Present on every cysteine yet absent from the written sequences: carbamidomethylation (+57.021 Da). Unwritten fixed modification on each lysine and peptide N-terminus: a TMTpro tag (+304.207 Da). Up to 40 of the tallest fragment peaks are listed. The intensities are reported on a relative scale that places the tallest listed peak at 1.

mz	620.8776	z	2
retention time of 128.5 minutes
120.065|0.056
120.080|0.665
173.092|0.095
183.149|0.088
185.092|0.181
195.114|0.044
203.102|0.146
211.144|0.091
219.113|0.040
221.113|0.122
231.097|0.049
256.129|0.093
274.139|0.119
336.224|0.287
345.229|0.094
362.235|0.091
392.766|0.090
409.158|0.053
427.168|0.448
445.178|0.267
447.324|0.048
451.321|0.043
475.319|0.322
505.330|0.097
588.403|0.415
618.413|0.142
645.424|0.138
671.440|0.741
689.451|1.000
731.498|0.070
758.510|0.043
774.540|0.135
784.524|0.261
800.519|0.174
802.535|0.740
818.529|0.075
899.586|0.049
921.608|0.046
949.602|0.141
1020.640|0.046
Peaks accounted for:
- y1, 120.07
- y2, 221.11
- b1, 362.24
- b2, 475.32
- b3, 588.40
- b4, 689.45
- b5, 802.54
- b6, 949.60
- b7, 1020.64
- y2-H2O, 203.10
- y3-H2O, 274.14
- b4-H2O, 671.44
- b5-H2O, 784.52
- a2, 447.32
- a5, 774.54
- a6, 921.61
- internal AT, 173.09
- internal FA, 219.11
- imm(F), 120.08
Peptide candidates: {"GLLTLFATT": "confident, 99%"}
Formula: C52[13C]7H98N10[15N]2O16
Precursor error: +0.6 ppm
Intensity explained: 67%
Bonds covered: 8 of 8
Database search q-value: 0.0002
Source protein: Dolichol-phosphate mannosyltransferase subunit 1 (Dpm1, O70152)
Measured neutral mass: 1239.741 Da
Order not shown by the fragments: none

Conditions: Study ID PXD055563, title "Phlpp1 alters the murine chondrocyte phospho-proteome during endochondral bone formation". The sample derives from Mus musculus. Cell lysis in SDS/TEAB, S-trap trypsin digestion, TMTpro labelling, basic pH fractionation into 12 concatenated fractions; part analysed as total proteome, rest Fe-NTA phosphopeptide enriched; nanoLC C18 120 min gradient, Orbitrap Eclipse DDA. Sample details: material: chondrocytes; extract: phosphopeptide enriched (Fe-NTA); fraction: 03. Peptides were generated by digestion with trypsin.